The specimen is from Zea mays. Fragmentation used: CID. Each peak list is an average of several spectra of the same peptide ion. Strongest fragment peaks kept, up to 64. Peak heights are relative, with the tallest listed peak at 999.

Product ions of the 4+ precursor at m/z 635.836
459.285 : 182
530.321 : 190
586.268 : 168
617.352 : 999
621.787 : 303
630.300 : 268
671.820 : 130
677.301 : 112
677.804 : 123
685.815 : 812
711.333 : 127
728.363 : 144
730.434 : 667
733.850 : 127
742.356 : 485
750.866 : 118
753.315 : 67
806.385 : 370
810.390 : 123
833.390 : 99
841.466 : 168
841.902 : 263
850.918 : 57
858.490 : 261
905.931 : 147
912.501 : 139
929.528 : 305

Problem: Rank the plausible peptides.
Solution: KFNDLSTNHNAQLQAQISALQAK, probability 99%

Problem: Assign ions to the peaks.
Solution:
459.285  y4
530.321  y5
586.268  b10^2
617.352  y6
621.787  b11^2
677.301  b12-NH3^2
677.804  b12-NH3^2 M+1
685.815  b12^2
730.434  y7
733.850  b13-NH3^2
742.356  b13^2
806.385  b7
833.390  b15-NH3^2
841.466  y8-NH3
841.902  b15^2
858.490  y8
905.931  b16^2
912.501  y9-NH3
929.528  y9

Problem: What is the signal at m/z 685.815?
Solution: m/z 685.815: b12^2, the first 12 residues (KFNDLSTNHNAQ), charge 2+.

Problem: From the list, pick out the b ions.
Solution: b7, b10, b11, b12, b13, b15 and b16.

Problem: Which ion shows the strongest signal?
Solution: m/z 617.352 is y6: the last 6 residues (SALQAK), charge 1+.

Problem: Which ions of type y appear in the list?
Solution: y4, y5, y6, y7, y8 and y9.